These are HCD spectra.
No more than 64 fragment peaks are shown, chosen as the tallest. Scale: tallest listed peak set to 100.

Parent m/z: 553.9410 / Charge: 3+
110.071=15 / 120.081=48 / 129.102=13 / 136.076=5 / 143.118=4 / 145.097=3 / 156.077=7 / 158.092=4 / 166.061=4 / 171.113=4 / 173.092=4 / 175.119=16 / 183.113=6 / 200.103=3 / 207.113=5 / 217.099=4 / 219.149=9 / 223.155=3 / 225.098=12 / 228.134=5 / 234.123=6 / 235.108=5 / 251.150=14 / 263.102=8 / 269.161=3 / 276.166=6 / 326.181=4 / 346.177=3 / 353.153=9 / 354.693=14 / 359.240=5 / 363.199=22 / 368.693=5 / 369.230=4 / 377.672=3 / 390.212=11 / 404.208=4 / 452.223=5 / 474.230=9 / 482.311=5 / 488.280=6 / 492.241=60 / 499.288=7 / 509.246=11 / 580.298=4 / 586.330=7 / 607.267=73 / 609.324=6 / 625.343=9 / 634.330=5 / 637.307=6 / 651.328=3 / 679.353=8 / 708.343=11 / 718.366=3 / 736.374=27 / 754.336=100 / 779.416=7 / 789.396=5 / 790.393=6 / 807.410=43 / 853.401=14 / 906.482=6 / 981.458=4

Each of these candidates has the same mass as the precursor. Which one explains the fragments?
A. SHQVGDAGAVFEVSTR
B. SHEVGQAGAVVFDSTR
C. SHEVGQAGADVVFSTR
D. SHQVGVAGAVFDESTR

Selected: D, SHQVGVAGAVFDESTR. Looking at matched b and y ions, we get 8 for A, 5 for B, 6 for C and 20 for D.

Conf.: almost certain, 99%
Fragment annotation: 754.336 = y6, 607.267 = y5, 492.241 = y4, 120.081 = immonium F, 807.410 = b9, 736.374 = b8, 363.199 = y3, 175.119 = y1, 110.071 = immonium H, 853.401 = y7, 225.098 = b2, 509.246 = b5, 353.153 = b3, 474.230 = y4-18, 263.102 = internal-FD, 679.353 = b7, 779.416 = a9, 276.166 = y2, 906.482 = b10, 790.393 = b9-17, 368.693 = b8(2+), 452.223 = b4, 789.396 = b9-18, 235.108 = internal-FD-28, 228.134 = internal-QV, 143.118 = internal-VA-28, 404.208 = b9(2+), 171.113 = internal-VA, 981.458 = y9, 158.092 = y1-17, 346.177 = y3-17, 377.672 = y6(2+), 718.366 = y14(2+), 200.103 = internal-AGA